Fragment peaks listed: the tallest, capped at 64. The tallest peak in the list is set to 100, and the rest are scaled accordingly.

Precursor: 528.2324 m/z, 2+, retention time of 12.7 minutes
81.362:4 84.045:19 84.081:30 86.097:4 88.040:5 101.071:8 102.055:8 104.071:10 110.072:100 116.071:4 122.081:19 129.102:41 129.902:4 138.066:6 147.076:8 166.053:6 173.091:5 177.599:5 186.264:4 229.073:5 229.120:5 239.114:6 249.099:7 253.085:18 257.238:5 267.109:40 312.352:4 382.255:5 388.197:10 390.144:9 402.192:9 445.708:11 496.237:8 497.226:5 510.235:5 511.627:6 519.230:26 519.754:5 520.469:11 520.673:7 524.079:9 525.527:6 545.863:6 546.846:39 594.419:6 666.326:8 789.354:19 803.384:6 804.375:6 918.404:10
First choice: HETGQLHSM[+15.9949]
ID confidence: 0.99
Not ruled out: none in contention
Modifications: oxidation on M9; Molecular formula: C42H66N14O16S; Precursor mass error: +0.1 ppm; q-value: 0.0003; Species: Homo sapiens; Observed mass: 1054.450 Da; Stretches of unproven order: T3-L6
Labelled peaks:
ion	m/z
imm(E-H2O)	84.045
imm(L/I)	86.097
imm(Q)	101.071
imm(E)	102.055
imm(H)	110.072
y1	166.053
a2	239.114
b2-H2O	249.099
y2	253.085
b2	267.109
y3	390.144
b7++	402.192
b8++	445.708
parent-H2O++	519.230
b6	666.326
y7	789.354
b7	803.384
y8	918.404

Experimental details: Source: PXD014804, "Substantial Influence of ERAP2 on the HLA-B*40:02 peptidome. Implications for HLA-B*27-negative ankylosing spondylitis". Organism: Homo sapiens. Sample details: strain: HMy2.C1R transfected with HLA-B*40:02; material: B lymphoblastoid cells; extract: HLA class I-bound peptides (W6/32 immunoaffinity, acid elution). The analysis was done without digesting the sample with a protease. Data were collected with HCD fragmentation on Q Exactive.